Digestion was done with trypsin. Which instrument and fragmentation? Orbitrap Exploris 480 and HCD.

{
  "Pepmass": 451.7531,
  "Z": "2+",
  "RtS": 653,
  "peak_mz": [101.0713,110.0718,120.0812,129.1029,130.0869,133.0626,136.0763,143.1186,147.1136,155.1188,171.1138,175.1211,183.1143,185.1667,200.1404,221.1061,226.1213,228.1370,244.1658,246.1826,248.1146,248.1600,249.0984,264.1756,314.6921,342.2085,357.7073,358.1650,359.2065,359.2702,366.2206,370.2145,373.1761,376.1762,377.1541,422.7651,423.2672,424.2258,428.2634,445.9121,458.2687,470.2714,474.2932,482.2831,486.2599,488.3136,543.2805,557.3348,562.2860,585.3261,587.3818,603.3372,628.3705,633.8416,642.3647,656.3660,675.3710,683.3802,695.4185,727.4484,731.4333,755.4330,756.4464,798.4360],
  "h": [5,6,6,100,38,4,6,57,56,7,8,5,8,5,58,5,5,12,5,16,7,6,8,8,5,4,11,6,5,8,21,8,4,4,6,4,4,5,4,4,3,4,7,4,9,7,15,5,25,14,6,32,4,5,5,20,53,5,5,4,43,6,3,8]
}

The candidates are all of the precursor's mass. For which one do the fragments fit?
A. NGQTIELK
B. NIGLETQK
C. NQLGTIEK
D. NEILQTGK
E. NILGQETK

E; NILGQETK. Matching the b and y ions to the spectrum gives 3 for A, 3 for B, 1 for C, 1 for D and 5 for E.

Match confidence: 90%
Annotated peaks:
101.0713	immonium Q
129.1029	y1-H2O
130.0869	y1-NH3
147.1136	y1
200.1404	a2
228.1370	b2
248.1600	y2
562.2860	y5
675.3710	y6